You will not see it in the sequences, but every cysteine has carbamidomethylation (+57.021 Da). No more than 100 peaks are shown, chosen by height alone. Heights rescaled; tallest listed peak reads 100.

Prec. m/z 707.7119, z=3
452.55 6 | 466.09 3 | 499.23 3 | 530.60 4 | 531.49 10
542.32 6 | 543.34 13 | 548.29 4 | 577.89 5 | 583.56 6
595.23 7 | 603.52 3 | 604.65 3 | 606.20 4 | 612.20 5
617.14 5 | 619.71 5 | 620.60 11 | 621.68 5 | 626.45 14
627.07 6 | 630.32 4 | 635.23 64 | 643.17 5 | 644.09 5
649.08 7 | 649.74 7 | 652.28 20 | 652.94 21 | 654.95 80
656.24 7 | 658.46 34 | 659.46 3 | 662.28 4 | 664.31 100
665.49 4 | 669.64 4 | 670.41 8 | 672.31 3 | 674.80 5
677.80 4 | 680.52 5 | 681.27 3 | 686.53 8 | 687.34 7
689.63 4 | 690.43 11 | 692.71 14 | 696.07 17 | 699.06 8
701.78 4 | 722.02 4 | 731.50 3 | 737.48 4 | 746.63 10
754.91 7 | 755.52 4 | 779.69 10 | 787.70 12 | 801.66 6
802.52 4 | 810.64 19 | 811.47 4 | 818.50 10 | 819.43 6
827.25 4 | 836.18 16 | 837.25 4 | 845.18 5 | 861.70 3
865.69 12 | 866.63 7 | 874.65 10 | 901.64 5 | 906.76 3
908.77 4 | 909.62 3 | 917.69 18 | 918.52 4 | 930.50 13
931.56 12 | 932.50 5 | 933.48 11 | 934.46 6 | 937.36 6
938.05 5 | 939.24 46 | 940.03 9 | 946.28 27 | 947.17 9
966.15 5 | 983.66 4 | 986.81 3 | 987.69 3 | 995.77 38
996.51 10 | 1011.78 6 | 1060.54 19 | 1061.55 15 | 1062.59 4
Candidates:
#1 VGYLDRNLEKN(deam)STKQEIL [about even, 55%]
#2 VGYLDRN(deam)LEKNSTKQEIL [less likely, 35%]
These differ only in where the modification sits.
Species: Homo sapiens; Neutral mass: 2120.114 Da
Peak annotations under the best match:
y9 2+ 531.49
b5 548.29
y5 630.32
b11 2+ or y11 2+ 652.28
b17 3+ 664.31
b12 2+ 696.07
y6 731.50
b13 2+ 746.63
y13 2+ 787.70
b14 2+ 810.64
y7 or b7 818.50
b15-H2O 2+ 865.69
b15 2+ 874.65
y8 933.48
y8 isotope 934.46
b16 2+ 939.24
b17 2+ 995.77
b9 1060.54

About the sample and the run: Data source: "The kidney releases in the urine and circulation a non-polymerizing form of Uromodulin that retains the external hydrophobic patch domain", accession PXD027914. Organism: Homo sapiens. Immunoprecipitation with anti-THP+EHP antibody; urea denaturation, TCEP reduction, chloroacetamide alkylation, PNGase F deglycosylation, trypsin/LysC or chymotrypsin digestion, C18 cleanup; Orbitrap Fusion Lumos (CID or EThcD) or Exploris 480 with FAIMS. Sample details: method: Orbitrap Fusion Lumos, chymotrypsin digest, CID. Protein digestion was performed with chymotrypsin. For these spectra the fragmentation method was CID. Fragment m/z values are accurate only to about 0.5.